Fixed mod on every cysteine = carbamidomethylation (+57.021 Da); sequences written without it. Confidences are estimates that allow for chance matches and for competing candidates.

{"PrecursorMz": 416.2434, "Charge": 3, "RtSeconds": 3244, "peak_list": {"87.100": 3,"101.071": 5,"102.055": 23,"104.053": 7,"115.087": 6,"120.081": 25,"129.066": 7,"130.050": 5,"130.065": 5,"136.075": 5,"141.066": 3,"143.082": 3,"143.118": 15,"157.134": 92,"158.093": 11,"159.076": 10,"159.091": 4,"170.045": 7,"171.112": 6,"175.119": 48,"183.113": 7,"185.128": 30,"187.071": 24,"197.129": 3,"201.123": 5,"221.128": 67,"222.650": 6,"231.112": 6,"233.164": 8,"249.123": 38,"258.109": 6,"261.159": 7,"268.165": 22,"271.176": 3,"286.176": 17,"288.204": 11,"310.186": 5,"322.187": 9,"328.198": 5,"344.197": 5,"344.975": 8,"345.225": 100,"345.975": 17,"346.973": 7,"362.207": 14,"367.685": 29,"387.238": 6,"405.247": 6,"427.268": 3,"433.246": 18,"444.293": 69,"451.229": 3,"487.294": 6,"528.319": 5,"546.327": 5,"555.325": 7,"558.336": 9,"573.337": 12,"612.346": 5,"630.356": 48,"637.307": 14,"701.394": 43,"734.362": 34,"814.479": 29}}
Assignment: AITFLAGEVGIR [99%]
Modifications: none
Chemical formula: C57H95N15O16
Error: +0.2 ppm
Matched intensity: 81%
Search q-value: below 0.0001
Residues the ladder does not order: A1-I2
Annotation:
y3+	345.23
a2+	157.13
y4+	444.29
int. TF-CO	221.13
y1+	175.12
y6+	630.36
y7+	701.39
int. TF	249.12
b2+	185.13
y8+	814.48
imm(F)	120.08
int. GE	187.07
imm(E)	102.06
b3-H2O+	268.17
b4+	433.25
b3+	286.18
int. GI-CO	143.12
int. ITF	362.21
y5+	573.34
y1-NH3+	158.09
y2+	288.20
int. GE-CO	159.08
int. FL-CO	233.16
int. FL	261.16
int. AG	129.07
y5-H2O+	555.33
y4++	222.65
int. AGE	258.11
a4+	405.25
int. GI	171.11
int. TF-H2O	231.11
y6-H2O+	612.35
int. AG-CO	101.07
int. ITF-H2O	344.20
b5+	546.33
y3-NH3+	328.20
b5-H2O+	528.32
y2-NH3+	271.18
y4-NH3+	427.27

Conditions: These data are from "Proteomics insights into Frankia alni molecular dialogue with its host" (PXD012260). Sampled organism(s): Frankia alni ACN14a. The sample: strain: ACN14a. The digest was prepared with trypsin. Mass spectrometer: Q Exactive.